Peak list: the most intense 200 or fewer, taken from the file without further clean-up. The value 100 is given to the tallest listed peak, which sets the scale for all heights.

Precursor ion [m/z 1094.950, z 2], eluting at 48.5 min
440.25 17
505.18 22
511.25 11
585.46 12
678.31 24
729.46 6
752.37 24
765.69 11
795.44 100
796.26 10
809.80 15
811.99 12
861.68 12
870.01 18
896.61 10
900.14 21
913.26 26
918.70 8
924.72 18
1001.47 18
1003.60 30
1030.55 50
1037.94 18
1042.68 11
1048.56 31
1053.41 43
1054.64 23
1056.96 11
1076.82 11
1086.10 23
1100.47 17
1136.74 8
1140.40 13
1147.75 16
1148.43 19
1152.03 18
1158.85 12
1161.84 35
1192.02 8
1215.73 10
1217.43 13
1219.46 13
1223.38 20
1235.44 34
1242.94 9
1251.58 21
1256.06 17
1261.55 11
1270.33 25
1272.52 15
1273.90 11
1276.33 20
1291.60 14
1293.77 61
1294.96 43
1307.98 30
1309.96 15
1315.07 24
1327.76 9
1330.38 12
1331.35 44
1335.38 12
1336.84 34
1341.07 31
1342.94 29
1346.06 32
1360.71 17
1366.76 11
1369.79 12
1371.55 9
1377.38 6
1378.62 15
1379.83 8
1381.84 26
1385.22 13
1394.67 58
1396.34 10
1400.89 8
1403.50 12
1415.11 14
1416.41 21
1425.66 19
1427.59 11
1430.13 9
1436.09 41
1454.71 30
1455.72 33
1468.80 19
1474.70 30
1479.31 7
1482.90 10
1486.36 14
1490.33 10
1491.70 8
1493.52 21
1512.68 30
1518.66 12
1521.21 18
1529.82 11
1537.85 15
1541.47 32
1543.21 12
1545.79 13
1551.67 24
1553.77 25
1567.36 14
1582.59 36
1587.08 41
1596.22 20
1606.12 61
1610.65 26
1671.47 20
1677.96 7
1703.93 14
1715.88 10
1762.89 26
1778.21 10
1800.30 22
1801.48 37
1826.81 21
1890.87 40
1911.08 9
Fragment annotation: -
Likeliest peptide: no reliable match
Measured neutral mass: 2187.885 Da

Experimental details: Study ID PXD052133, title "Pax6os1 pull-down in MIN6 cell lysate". organism=Mus musculus. Conditions of this sample: strain: MIN6; material: cell lysate; treatment: RNA pull-down; bait: Pax6os1 (heavy) mixed with Slc16a1 3' UTR control (light). Proteolysis was carried out with trypsin. Instrument: Orbitrap Fusion (fragmentation by CID). Fragment masses are of low resolution, good to about 0.5 m/z.